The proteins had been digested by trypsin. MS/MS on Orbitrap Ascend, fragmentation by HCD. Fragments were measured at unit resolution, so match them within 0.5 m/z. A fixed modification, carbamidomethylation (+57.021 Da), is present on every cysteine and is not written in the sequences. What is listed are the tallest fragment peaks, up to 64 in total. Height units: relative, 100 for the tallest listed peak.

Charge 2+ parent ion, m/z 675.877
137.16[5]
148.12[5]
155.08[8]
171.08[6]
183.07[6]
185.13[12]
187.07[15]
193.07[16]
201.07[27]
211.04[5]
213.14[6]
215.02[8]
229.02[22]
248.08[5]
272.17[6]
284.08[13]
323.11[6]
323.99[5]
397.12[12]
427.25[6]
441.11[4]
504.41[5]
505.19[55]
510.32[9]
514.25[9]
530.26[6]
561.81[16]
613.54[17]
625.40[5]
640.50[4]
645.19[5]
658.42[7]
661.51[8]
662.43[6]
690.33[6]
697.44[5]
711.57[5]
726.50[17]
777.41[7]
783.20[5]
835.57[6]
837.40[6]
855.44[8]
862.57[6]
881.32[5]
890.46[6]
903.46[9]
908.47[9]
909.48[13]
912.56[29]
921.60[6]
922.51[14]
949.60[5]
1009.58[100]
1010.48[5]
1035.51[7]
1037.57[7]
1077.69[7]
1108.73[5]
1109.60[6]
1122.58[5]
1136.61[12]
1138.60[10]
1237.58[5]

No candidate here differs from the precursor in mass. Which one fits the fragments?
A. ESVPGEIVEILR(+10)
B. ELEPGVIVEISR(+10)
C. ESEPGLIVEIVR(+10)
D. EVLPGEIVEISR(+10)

D, which is EVLPGEIVEISR(+10).

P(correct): 0.99
Peak identities:
- y9, 1009.58
- y9^2, 505.19
- y8, 912.56
- a2, 201.07
- b2, 229.02
- y6, 726.50
- y5, 613.54
- y10^2, 561.81
- y1, 185.13
- a11, 1138.60
- y4, 514.25
- y7, 855.44
- y2, 272.17
- b2-18, 211.04
- b6, 625.40
- y10, 1122.58
- y9+i, 1010.48